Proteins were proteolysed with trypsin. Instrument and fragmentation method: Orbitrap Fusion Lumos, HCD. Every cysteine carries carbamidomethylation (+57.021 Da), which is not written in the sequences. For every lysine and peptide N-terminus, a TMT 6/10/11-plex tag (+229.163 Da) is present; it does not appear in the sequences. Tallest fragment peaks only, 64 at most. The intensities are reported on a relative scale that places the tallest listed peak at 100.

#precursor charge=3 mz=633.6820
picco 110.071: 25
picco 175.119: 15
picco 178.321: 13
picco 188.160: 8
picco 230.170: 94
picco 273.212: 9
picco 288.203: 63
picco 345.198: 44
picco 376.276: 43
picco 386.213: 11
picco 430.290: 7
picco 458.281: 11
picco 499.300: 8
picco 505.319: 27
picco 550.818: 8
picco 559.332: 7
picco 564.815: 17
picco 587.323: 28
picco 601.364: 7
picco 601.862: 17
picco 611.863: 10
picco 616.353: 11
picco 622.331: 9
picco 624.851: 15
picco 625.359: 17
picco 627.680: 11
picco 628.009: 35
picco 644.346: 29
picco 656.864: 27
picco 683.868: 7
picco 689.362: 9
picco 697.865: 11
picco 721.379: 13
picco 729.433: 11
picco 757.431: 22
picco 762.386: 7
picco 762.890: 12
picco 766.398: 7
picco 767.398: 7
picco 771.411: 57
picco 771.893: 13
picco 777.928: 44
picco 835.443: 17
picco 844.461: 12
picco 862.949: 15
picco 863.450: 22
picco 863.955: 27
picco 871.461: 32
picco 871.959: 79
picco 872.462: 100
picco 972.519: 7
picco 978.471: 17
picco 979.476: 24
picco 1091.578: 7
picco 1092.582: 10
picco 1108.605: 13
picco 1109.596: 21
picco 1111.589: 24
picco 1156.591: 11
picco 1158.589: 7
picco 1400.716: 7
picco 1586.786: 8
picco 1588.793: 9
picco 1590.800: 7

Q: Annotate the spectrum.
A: 376.276 -> y1 +K; 505.319 -> y2 +E; 386.213 -> y4(2+) +HE; 656.864 -> y9(2+); 721.379 -> y10(2+) +E; 777.928 -> y11(2+) +L; 345.198 -> b1 +D; 458.281 -> b2 +L; 587.323 -> b3 +E; 644.346 -> b4 +G; 757.431 -> b5 +L; 844.461 -> b6 +S; 972.519 -> b7 +Q; 564.815 -> b8(2+) +R; 697.865 -> b10(2+) +HE; 762.386 -> b11(2+) +E; 616.353 -> y3-H2O; 1111.589 -> b8-NH3; 430.290 -> a2; 559.332 -> a3; 729.433 -> a5; 627.680 -> precursor-H2O(3+); 628.009 -> precursor-NH3(3+); 110.071 -> H immonium; 230.170 -> cleaved tag; 762.890 -> b11(2+) 13C

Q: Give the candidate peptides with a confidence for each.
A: DLEGLSQRHEEK (99%)

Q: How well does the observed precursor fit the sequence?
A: The m/z calculates to 633.6827, so the error is -1.1 ppm.

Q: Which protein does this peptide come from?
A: Myosin-9 (MYH9, P35579), residues 1393 to 1404.

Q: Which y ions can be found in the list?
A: y1, y2, y4, y9, y10 and y11.